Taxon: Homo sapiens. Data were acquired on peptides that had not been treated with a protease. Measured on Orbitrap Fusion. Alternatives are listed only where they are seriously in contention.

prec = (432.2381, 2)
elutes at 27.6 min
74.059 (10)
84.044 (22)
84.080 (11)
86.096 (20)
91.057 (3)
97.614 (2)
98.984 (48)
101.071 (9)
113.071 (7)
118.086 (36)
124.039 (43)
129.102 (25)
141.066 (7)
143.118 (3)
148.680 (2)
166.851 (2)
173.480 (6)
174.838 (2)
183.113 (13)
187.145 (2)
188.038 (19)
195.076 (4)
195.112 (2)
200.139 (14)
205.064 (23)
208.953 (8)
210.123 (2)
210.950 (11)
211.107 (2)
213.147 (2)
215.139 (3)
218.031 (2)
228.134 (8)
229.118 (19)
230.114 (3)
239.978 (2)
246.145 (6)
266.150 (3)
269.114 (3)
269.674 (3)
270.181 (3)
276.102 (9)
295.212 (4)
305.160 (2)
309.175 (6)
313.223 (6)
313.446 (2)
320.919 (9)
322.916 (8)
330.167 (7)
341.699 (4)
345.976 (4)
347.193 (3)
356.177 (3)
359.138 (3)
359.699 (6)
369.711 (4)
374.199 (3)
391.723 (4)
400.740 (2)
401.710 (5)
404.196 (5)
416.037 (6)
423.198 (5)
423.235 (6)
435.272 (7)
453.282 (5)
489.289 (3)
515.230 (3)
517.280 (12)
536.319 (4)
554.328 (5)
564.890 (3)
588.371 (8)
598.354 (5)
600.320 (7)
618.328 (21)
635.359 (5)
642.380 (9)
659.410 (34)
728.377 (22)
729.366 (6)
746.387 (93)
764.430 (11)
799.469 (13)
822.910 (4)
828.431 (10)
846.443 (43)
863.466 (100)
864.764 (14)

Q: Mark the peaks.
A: 118.086 (y1 +V), 246.145 (y2 +Q), 347.193 (y3 +T), 588.371 (y5 +KI), 659.410 (y6 +A), 205.064 (b2 +GM[Oxidation]), 276.102 (b3 +A), 404.196 (b4 +K), 517.280 (b5 +I), 618.328 (b6 +T), 746.387 (b7 +Q), 228.134 (y2-H2O), 229.118 (y2-NH3), 330.167 (y3-NH3), 642.380 (y6-NH3), 141.066 (b2-CH4SO), 453.282 (b5-CH4SO), 554.328 (b6-CH4SO), 600.320 (b6-H2O), 728.377 (b7-H2O), 729.366 (b7-NH3), 489.289 (a5), 423.235 (p-H2O++), 863.466 (p), 313.223 (internal AKI), 74.059 (T immonium), 84.044 (Q-NH3 immonium), 84.080 (K-NH3 immonium), 86.096 (L/I immonium), 101.071 (Q immonium)

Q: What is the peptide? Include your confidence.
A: GM[Oxidation]AKITQV 99%

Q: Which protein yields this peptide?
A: Cytoplasmic dynein 1 intermediate chain 2 (DYNC1I2, Q13409), residues 139 to 146.

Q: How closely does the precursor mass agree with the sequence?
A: The mass error is +3.9 ppm, as the calculated m/z is 432.2364.

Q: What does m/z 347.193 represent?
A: The ion at m/z 347.193 is y3, corresponding to the last 3 residues (TQV), charge 1+.

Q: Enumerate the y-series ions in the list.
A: y1, y2, y3, y5 and y6.